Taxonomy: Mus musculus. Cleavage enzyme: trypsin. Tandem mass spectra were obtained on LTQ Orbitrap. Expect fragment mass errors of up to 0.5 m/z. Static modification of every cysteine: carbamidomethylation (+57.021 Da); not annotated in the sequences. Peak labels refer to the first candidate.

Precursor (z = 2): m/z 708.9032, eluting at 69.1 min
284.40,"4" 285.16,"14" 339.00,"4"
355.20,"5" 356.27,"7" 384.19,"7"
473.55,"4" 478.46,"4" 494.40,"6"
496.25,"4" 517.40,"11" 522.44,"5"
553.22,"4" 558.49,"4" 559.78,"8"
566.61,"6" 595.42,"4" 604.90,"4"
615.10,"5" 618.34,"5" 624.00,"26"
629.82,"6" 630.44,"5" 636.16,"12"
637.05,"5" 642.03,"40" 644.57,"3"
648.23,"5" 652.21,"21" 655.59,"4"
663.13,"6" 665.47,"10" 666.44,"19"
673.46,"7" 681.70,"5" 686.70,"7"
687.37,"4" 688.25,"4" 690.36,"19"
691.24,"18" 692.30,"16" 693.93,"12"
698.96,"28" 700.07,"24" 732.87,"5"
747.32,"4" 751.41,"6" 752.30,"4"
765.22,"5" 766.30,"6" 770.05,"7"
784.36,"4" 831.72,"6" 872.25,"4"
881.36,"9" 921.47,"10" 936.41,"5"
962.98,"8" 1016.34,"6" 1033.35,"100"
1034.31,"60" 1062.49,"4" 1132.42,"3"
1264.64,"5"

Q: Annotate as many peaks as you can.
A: y3 (355.20); y6 (652.21); y8 (936.41); y9 (1033.35); y9²⁺ (517.40); y11²⁺ (624.00); y12²⁺ (673.46); b3 (285.16); b4 (384.19); b7 (765.22); b10 (1062.49); b12 (1264.64); b7-H2O (747.32); a4 (356.27); a9 (921.47); y9+i (1034.31)

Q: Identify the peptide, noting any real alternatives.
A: AVNVPFHLALSDK(+6.02)
Posterior probability: 99%

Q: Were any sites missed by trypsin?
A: Zero.

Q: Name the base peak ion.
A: The peak at m/z 1033.35 is assigned to y9, which represents the last 9 residues (PFHLALSDK), charge 1+.

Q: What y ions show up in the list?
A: y3, y6, y8, y9, y11 and y12.